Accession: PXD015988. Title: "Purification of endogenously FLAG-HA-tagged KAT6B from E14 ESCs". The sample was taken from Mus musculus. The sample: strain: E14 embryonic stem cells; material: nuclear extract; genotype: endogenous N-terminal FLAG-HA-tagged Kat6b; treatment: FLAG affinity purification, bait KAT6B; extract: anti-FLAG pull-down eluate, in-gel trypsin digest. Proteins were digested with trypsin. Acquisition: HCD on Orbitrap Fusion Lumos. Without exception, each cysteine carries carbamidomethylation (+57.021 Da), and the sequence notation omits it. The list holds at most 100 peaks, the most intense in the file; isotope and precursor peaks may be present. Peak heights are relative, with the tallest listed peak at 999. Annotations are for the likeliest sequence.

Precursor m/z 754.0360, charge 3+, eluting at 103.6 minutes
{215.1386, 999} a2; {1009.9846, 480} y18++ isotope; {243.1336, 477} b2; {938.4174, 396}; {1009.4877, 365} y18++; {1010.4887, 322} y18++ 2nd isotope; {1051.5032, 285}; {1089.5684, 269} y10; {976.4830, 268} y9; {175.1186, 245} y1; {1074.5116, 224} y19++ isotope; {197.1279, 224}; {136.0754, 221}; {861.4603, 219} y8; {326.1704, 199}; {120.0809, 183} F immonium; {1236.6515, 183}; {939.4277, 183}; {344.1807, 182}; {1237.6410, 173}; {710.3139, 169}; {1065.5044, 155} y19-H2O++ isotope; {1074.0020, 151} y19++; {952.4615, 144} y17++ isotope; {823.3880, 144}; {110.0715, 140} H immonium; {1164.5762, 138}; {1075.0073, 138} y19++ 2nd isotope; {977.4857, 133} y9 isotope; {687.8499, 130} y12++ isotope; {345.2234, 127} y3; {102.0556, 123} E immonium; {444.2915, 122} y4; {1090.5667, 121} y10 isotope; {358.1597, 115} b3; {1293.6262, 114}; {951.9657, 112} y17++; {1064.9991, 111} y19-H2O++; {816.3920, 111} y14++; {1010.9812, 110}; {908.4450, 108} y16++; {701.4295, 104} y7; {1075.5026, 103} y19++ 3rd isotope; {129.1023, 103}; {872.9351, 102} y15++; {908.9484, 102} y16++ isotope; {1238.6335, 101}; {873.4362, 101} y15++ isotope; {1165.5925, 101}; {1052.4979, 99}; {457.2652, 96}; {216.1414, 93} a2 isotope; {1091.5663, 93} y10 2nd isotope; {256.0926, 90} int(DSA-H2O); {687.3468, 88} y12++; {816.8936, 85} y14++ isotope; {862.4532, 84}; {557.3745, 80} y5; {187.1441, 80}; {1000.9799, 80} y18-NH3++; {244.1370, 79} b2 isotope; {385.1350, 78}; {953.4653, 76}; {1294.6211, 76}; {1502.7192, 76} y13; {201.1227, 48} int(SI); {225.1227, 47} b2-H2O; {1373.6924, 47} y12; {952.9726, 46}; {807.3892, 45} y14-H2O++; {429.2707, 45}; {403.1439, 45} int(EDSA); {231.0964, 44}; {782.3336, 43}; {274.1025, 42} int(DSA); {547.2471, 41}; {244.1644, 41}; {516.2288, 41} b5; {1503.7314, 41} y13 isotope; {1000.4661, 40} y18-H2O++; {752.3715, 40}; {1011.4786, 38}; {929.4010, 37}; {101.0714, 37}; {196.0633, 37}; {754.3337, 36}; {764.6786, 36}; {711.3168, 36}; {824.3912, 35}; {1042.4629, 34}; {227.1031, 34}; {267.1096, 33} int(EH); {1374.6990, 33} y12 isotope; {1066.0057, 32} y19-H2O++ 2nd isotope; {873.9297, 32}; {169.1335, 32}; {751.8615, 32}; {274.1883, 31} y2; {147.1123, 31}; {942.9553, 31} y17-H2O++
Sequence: IEDSALEEHFLDCGSIVAVR (very high)
Mods: only the fixed ones
Molecular formula: C97H154N26O34S
Theoretical neutral mass: 2259.0841 Da
Error: +0.9 ppm
Share of listed intensity explained: 64%
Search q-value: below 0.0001
Protein match: RNA-binding protein 34 (Rbm34, Q8C5L7)
Position in protein: 302-321
Neutral mass: 2259.086 Da
Order not fixed by the main ion series: H9-F10, G14-S15